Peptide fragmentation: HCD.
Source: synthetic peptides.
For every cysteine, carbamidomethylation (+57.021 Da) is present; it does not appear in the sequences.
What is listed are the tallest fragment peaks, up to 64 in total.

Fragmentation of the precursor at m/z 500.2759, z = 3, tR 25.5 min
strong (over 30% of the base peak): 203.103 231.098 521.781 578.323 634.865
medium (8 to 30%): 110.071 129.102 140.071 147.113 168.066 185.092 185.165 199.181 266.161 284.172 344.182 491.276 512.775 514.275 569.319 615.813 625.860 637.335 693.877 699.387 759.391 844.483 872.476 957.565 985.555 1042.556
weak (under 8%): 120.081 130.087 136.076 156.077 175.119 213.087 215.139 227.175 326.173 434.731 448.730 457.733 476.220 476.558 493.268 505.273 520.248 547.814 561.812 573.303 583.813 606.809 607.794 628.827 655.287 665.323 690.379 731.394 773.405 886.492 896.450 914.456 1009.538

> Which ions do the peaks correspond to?
147.113,y1
284.172,y2
493.268,y9^2
1042.556,y10
521.781,y10^2
578.323,y11^2
634.865,y12^2
699.387,y13^2
231.098,b2
344.182,b3
129.102,y1-H2O
130.087,y1-NH3
266.161,y2-H2O
690.379,y13-H2O^2
213.087,b2-H2O
326.173,b3-H2O
203.103,a2
199.181,internal-IL-CO
227.175,internal-IL
110.071,immonium H
120.081,immonium F

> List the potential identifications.
1) TEILGGGRFGQVHK: 99%